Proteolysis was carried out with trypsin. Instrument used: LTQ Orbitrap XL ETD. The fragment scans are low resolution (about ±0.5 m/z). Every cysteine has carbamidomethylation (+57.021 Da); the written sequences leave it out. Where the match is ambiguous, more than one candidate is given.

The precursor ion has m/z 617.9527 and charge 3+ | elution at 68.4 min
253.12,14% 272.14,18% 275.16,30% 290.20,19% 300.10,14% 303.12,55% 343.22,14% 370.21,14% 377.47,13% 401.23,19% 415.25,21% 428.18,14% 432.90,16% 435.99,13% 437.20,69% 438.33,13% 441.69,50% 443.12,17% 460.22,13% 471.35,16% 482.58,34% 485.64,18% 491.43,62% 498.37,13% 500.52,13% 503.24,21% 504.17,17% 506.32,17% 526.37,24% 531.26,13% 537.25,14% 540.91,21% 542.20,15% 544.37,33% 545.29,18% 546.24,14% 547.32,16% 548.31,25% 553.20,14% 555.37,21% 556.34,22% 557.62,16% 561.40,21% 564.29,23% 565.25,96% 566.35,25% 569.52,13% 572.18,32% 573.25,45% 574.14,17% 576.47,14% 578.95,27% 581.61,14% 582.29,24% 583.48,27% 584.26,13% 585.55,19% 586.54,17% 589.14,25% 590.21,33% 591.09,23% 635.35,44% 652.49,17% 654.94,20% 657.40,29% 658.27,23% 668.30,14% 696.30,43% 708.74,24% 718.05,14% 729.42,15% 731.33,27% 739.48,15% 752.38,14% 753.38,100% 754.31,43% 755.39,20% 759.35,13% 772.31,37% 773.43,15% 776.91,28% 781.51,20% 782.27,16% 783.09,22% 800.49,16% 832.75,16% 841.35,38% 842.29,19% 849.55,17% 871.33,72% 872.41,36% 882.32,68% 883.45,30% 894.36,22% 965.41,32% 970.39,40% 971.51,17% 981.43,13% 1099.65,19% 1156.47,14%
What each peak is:
y2 290.20
y3 437.20
y4 565.25
y5 696.30
y6 753.38
y7 882.32
y7^2 441.69
y8 981.43
y8^2 491.43
y9^2 540.91
y11^2 654.94
y13^2 776.91
y14^2 841.35
b3 300.10
b4 415.25
b5 544.37
b6 657.40
b7 772.31
b8 871.33
b9 970.39
b9^2 485.64
b10 1099.65
b11 1156.47
b11^2 578.95
b12-18^2 635.35
a3 or y2-18 272.14
y3 iso1 438.33
y4 iso1 566.35
y6 iso1 754.31
b7 iso1 773.43
b8 iso1 872.41
y7 iso1 883.45
b9 iso1 971.51
ID: GLEDELDVVEGMQFDR
ID confidence: firm
Alternatives: none found
Modified residues: none | Formula: C78H122N20O30S | Calculated monoisotopic mass: 1850.8356 Da | Error: +0.3 ppm | Share of listed intensity explained: 48% | Backbone bonds with an ion: 13 of 15 | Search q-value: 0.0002 | Precursor neutral mass: 1850.836 Da | Residues the ladder does not order: G1-L2, D15-R16